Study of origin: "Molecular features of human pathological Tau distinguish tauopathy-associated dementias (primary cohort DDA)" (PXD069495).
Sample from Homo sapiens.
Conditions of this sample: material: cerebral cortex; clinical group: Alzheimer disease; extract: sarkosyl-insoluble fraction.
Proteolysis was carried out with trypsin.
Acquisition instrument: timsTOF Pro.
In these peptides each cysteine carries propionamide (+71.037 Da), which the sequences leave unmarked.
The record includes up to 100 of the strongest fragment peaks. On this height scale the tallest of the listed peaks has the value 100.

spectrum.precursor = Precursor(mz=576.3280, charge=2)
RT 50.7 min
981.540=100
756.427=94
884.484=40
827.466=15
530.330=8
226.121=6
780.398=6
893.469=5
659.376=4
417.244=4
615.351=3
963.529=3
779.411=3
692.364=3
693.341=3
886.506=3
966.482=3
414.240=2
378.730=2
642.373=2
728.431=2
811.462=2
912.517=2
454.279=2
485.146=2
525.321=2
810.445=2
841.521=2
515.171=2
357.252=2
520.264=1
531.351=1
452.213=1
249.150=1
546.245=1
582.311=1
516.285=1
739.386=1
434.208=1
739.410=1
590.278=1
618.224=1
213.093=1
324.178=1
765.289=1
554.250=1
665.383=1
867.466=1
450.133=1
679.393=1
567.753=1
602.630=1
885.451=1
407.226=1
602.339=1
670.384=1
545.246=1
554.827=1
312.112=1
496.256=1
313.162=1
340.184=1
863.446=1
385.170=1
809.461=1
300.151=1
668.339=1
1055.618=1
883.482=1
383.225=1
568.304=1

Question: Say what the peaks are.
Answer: 417.244 (y3), 530.330 (y4), 659.376 (y5), 756.427 (y6), 827.466 (y7), 414.240 (y7²⁺), 884.484 (y8), 981.540 (y9), 739.410 (y6-NH3), 809.461 (y7-H2O), 810.445 (y7-NH3), 867.466 (y8-NH3), 963.529 (y9-H2O), 226.121 (PGA internal), 452.213 (PGAPE internal), 582.311 (PELLE internal)

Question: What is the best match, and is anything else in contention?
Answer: AVPGAPELLER (prob. 99%)

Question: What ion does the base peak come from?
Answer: That's y9 at m/z 981.540, in other words the last 9 residues (PGAPELLER), charge 1+.

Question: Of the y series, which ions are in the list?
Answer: y3, y4, y5, y6, y7, y8 and y9.

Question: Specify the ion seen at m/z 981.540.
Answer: m/z 981.540, ion y9, the last 9 residues (PGAPELLER), charge 1+.

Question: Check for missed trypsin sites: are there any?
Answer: None.